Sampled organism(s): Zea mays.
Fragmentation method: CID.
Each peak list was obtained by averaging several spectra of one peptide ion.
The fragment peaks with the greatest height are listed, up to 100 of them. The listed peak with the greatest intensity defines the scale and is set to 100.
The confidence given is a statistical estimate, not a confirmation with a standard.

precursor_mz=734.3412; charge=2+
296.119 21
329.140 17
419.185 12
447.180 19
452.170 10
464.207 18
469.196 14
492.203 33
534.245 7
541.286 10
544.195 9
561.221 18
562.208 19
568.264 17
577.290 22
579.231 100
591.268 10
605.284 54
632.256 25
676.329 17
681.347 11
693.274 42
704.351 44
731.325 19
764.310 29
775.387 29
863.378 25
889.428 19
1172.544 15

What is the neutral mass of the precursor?
Applying (m/z − 1.00728) × 2 yields 1466.668 Da.

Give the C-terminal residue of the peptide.
That is asparagine (N).

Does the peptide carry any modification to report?
None.

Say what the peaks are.
- y5, 579.231
- b6, 605.284
- b7, 704.351
- y6, 693.274
- b5, 492.203
- y7, 764.310
- b8, 775.387
- y8, 863.378
- a6, 577.290
- y2, 296.119
- y5-NH3, 562.208
- b9, 889.428
- internal-PDAY, 447.180
- y5-H2O, 561.221
- a5, 464.207
- b4, 329.140
- b12, 1172.544

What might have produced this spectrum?
* GAEAYLVANPDAYN (confidence 0.99)